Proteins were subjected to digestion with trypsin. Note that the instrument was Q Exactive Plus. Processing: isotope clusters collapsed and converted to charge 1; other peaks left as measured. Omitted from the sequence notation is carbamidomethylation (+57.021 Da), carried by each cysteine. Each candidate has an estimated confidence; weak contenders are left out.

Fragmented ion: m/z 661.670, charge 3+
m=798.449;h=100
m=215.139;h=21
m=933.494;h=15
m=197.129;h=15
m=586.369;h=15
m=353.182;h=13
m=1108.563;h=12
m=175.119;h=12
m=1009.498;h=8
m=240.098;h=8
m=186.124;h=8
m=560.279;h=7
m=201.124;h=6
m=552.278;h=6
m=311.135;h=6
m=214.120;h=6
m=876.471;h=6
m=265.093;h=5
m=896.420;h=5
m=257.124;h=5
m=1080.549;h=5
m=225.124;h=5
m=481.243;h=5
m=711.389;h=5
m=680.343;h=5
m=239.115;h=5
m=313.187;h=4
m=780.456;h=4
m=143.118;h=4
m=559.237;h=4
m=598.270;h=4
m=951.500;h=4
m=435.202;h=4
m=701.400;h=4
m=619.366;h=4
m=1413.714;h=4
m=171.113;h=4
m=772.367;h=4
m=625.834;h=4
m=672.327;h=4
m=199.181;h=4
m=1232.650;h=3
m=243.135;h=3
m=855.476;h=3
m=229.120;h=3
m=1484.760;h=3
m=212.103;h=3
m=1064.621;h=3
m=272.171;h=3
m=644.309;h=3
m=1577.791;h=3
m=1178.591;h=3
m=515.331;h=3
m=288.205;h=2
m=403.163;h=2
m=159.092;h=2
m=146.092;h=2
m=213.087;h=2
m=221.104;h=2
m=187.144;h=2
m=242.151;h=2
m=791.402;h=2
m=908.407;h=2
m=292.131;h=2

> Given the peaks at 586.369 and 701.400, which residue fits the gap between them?
The residue matching the gap of 115.031 is aspartate (D), residue mass 115.027.

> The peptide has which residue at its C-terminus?
R = arginine.

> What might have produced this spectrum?
- EIQQAYGIEH(ox)PDAGVALR (confidence 0.90)

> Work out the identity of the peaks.
143.118,int GI-CO
171.113,int GI
175.119,y1
213.087,int PD
215.139,a2
225.124,b2-H2O
242.151,int IQ
243.135,b2
257.124,int QQ
288.205,y2
292.131,int AYG
353.182,b3-H2O
481.243,b4-H2O
515.331,y5
552.278,b5-H2O
586.369,y6
625.834,y12^2+
701.400,y7
772.367,b7-H2O
798.449,y8
933.494,y9-H2O
951.500,y9
1080.549,y10
1232.650,y12-H2O
1413.714,y13
1484.760,y14

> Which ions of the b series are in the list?
b2.

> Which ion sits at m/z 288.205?
Assignment for m/z 288.205: y2, i.e. the last 2 residues (LR), charge 1+.

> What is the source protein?
Alkyl hydroperoxide reductase protein C22 (HWQ14_22465, A0A7H8UKU8), residues 109 to 126 (other genes whose proteins hold it: 3).

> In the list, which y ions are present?
y1, y2, y5, y6, y7, y8, y9, y10, y12, y13 and y14.